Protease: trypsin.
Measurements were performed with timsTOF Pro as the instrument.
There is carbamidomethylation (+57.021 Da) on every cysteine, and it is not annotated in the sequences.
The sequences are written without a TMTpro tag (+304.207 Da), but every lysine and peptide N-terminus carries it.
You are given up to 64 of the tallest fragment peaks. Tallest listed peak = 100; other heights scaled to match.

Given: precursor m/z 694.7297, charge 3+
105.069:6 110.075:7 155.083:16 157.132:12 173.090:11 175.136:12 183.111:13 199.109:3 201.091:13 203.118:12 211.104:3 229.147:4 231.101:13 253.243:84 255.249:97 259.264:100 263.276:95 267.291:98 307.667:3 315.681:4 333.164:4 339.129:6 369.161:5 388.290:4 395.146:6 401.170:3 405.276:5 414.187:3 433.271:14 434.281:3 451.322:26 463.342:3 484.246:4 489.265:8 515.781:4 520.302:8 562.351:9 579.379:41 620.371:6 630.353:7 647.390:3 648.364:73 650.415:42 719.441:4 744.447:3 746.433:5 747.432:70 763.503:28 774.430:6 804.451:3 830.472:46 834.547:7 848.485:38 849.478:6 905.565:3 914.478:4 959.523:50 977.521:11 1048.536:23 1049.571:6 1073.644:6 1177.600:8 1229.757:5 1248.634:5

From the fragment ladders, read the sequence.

Precursor m/z 694.7297, charge 3+, neutral mass 2081.167 Da.

y ions, from the C-terminus, starting at water plus a proton (19.018):
y1 451.322: +432.304 = K(+304.21)
y2 579.379: +128.057 = Q
y3 650.415: +71.036 = A
y4 763.503: +113.088 = L/I
y5 834.547: +71.044 = A
y6 905.565: +71.018 = A
Delta (MH+ - last y): 1176.61 = an unresolved gap

Reading from the N-terminal end, the b series starts at a proton (1.007):
b1 433.271: +432.264 = Q with the terminal +304.21
b2 520.302: +87.031 = S
b3 648.364: +128.062 = Q
b4 747.432: +99.068 = V
b5 848.485: +101.053 = T
b6 977.521: +129.036 = E
b8 1177.600: +200.079 = perhaps A + E (order unknown)
b9 1248.634: +71.034 = A

What the steps support is QSQVTE{200.079}AALAQK; they leave the rest open. Any L could be I.

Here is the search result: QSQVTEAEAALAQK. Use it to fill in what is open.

200.079: AE, 200.080 by calculation
Peptide mass: 2081.161 Da (calculated).

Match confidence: 0.99
Labelled peaks: 405.276 a1, 433.271 b1, 451.322 y1, 520.302 b2, 562.351 y2-NH3, 579.379 y2, 620.371 a3, 630.353 b3-H2O, 648.364 b3, 650.415 y3, 719.441 a4, 747.432 b4, 763.503 y4, 830.472 b5-H2O, 834.547 y5, 848.485 b5, 905.565 y6, 959.523 b6-H2O, 977.521 b6, 1177.600 b8, 1248.634 b9